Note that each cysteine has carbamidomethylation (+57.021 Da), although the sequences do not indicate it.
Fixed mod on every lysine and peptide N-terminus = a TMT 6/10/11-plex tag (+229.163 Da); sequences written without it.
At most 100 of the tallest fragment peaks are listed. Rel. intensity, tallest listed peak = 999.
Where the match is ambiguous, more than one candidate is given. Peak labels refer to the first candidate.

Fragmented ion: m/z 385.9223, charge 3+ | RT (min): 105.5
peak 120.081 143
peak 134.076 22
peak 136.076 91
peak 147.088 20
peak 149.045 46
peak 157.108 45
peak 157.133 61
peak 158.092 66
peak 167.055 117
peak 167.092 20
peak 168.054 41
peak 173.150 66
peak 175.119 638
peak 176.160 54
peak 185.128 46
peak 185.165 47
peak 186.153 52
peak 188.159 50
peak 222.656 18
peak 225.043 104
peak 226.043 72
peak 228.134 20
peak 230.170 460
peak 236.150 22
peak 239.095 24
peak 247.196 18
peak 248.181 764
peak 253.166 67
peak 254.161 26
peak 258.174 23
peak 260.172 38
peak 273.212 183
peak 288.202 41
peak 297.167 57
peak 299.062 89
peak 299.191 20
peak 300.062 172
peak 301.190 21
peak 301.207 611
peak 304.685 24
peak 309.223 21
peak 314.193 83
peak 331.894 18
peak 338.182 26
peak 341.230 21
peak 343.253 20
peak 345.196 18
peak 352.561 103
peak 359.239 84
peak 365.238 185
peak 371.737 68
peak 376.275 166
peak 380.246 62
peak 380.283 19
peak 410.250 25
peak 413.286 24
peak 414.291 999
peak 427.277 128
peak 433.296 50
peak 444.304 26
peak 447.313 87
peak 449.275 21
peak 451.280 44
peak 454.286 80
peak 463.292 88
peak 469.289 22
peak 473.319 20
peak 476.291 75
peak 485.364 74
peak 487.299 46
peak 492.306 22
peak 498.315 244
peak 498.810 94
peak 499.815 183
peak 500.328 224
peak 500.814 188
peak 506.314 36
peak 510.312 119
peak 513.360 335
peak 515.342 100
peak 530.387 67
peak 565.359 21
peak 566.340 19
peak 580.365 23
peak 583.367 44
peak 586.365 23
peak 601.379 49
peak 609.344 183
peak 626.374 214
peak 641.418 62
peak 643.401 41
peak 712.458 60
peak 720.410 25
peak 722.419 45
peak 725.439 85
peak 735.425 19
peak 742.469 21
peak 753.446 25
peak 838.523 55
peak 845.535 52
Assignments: [(175.119, "y1"), (444.304, "y3"), (222.656, "y3++"), (515.342, "y4"), (258.174, "y4++"), (643.401, "y5"), (742.469, "y6"), (371.737, "y6++"), (301.207, "b1"), (414.291, "b2"), (513.360, "b3"), (641.418, "b4"), (712.458, "b5"), (157.108, "y1-H2O"), (158.092, "y1-NH3"), (314.193, "y2-NH3"), (427.277, "y3-NH3"), (498.315, "y4-NH3"), (626.374, "y5-NH3"), (725.439, "y6-NH3"), (838.523, "y7-NH3"), (273.212, "a1"), (485.364, "a3"), (380.246, "parent-NH3+++"), (157.133, "internal AL-CO"), (185.128, "internal AL"), (228.134, "internal VQ"), (341.230, "internal ALR"), (469.289, "internal QALR"), (230.170, "tag ion")]
Best candidate: ALVQALRR - 0.99
Mods: only the fixed ones; Elemental formula: C48[13C]4H95N16[15N]O12; Precursor mass error: +0.0 ppm; Explained intensity: 49%; Backbone bonds with an ion: 6 of 7; From protein: Calcium-independent phospholipase A2-gamma (PNPLA8, Q9NP80); Protein positions: 365-372; Taxon: Homo sapiens; Order not fixed by the main ion series: L6-R7

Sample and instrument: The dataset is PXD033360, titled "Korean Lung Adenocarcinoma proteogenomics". The sample comes from Homo sapiens. enzyme=trypsin. Peptides were fragmented with HCD and the spectra were recorded on Q Exactive.